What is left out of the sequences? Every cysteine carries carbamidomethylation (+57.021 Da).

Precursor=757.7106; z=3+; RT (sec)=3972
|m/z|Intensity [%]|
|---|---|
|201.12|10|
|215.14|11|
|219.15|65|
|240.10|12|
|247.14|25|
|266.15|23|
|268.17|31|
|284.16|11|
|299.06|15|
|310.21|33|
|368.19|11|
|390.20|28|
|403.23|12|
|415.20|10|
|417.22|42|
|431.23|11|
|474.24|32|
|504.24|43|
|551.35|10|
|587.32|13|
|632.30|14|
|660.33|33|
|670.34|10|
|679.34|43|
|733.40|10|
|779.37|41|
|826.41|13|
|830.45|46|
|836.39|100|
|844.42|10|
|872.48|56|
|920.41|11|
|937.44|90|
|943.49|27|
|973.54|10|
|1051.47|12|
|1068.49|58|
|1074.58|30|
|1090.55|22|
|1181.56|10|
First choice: FVEQGVPSVFLMTGFQNGGEK
How sure: confident, 99%
Calculated monoisotopic mass: 2270.1042 Da | Protein's organism: Caulobacter vibrioides | Measured neutral mass: 2270.110 Da | Order not fixed by the main ion series: F1-V2, E3-Q4, G5-V6, P7-S8, Q16-N17, G18-K21
Assigned peaks: 219.15 a2, 247.14 b2, 266.15 int(VPS-H2O), 284.16 int(VPS), 390.20 y4, 431.23 int(PSVF), 504.24 b4, 632.30 y6, 660.33 b6, 779.37 y7, 826.41 b8-H2O, 836.39 y8, 844.42 b8, 920.41 y9-NH3, 937.44 y9, 943.49 b9, 1068.49 y10, 1090.55 b10, 1181.56 y11

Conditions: Species of origin: Caulobacter vibrioides. Recorded for this sample: strain: NA1000 derivative; material: cells; extract: anti-FLAG co-immunoprecipitation after formaldehyde crosslinking. Protein cleavage by trypsin. Spectra were recorded on Q Exactive Plus using HCD fragmentation.